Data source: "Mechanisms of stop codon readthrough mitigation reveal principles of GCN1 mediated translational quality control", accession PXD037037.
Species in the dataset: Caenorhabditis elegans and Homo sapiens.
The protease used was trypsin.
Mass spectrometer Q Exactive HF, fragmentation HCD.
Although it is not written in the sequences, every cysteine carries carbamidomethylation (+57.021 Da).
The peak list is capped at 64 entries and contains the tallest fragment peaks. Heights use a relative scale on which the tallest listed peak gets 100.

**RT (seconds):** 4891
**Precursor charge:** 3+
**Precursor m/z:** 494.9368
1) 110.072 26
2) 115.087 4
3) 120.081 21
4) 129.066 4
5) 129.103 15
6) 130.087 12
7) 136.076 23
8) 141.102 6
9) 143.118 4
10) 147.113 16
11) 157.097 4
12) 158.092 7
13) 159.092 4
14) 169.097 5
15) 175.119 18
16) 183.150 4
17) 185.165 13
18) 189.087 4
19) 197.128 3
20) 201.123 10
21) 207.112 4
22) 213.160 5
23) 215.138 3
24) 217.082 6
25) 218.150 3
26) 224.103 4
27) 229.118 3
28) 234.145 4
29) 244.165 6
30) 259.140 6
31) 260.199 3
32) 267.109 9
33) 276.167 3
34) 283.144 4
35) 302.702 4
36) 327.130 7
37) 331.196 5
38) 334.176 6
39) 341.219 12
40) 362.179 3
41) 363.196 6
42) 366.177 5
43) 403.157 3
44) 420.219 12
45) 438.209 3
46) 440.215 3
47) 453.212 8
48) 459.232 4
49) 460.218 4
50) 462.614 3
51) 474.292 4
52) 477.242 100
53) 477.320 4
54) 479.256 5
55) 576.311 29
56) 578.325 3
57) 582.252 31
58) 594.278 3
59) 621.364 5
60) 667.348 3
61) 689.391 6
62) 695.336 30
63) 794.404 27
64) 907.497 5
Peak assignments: 110.072 imm H | 129.103 internal VG-CO | 157.097 internal VG | 158.092 y1-NH3+ | 175.119 y1+ | 185.165 internal IV-CO | 189.087 a2+ | 213.160 internal IV | 217.082 b2+ | 259.140 y2-NH3+ | 267.109 internal HE | 276.167 y2+ | 363.196 y3+ | 366.177 internal VHE | 420.219 y4+ | 453.212 b4+ | 459.232 y5-H2O+ | 460.218 y5-NH3+ | 477.242 y5+ | 576.311 y6+ | 582.252 b5+ | 689.391 y7+ | 695.336 b6+ | 794.404 b7+ | 907.497 b8+
First choice: TDVHEIVLVGGSTR, 99%
Molecular formula: C63H107N19O22
Explained intensity: 63%
Bonds covered: 11 of 13
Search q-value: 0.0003
From protein: Endoplasmic reticulum chaperone BiP homolog (hsp-4, P20163)
Taxon: Caenorhabditis elegans
Measured neutral mass: 1481.789 Da
Residues the ladder does not order: T1-D2, V3-H4